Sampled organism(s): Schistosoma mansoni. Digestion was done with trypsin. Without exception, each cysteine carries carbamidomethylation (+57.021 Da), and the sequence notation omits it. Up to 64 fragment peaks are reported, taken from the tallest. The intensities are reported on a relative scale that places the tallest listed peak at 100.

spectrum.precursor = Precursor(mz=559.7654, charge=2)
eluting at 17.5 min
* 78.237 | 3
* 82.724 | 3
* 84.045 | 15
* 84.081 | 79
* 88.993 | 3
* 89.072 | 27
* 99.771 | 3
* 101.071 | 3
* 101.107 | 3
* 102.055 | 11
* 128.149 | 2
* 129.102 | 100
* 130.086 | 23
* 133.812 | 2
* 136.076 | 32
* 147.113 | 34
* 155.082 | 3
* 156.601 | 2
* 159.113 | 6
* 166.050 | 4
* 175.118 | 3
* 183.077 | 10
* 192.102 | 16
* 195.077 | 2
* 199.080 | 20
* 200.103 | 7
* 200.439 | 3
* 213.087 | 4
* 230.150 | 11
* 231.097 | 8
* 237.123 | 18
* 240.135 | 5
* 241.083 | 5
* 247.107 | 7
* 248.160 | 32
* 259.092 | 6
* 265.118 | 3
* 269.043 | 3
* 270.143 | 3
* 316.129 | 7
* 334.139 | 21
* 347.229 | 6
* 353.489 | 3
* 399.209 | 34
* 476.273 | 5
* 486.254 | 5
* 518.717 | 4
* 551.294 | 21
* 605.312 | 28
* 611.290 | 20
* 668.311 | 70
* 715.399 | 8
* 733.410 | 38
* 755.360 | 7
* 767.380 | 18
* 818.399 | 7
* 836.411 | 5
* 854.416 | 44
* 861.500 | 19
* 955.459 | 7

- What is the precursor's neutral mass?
  Multiplying (m/z − 1.00728) by 2 gives a neutral mass of 1117.516 Da.

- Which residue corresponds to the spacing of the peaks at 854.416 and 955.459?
  Measured gap 101.043 versus residue mass 101.048: a match to threonine (T).

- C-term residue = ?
  Arginine [R].

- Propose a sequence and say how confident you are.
  YTSVGPDHSR (very strong)

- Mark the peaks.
  y1 = 175.118 | y3 = 399.209 | y5 = 611.290 | y6 = 668.311 | y7 = 767.380 | y8 = 854.416 | y9 = 955.459 | b2 = 265.118 | b2-H2O = 247.107 | b3-H2O = 334.139 | a2 = 237.123 | imm Y = 136.076

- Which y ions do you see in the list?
  y1, y3, y5, y6, y7, y8 and y9.

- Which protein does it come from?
  RNA helicase (G4V825), residues 175 to 184.

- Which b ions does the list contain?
  b2.

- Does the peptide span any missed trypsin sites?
  Count: 0.